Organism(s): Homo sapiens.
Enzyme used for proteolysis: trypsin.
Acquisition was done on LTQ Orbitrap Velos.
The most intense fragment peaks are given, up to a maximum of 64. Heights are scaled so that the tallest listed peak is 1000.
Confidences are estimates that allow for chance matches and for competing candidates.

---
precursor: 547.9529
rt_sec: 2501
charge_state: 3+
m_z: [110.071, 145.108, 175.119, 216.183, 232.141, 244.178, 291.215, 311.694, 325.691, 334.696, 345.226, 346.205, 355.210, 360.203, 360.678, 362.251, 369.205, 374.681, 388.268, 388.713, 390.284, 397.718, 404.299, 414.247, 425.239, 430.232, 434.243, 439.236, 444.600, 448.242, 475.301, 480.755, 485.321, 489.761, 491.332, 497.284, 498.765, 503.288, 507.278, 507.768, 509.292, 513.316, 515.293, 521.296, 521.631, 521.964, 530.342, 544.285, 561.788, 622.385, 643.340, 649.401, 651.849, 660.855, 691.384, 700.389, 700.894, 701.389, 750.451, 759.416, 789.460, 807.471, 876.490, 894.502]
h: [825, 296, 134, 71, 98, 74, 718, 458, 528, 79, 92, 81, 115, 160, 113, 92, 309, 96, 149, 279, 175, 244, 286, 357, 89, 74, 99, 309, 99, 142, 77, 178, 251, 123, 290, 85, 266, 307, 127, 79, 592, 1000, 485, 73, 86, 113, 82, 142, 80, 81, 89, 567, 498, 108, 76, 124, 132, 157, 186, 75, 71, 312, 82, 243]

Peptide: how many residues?
13 residues in total.

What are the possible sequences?
1. [iTRAQ4plex]-SLS[Phospho]VHSGTTGSLK[iTRAQ4plex] (98%)

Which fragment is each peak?
291.22 [y1], 404.30 [y2], 491.33 [y3], 649.40 [y5], 750.45 [y6], 807.47 [y7], 894.50 [y8], 232.14 [b1], 345.23 [b2], 374.68 [b5^2], 530.34 [y4-18], 789.46 [y7-18], 876.49 [y8-18], 507.28 [y9-18^2], 507.77 [y9-17^2], 414.25 [b3-98], 513.32 [b4-98], 325.69 [b5-98^2], 369.21 [b6-98^2], 397.72 [b7-98^2], 448.24 [b8-98^2], 498.77 [b9-98^2], 515.29 [p-98^3], 110.07 [immonium H], 145.11 [intact tag]

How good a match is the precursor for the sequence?
The calculated m/z is 547.9532, so the error is -0.6 ppm.

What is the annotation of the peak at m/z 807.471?
m/z 807.471 is identified as y7, representing the last 7 residues (GTTGSLK), charge 1+.

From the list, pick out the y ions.
y1, y2, y3, y5, y6, y7 and y8.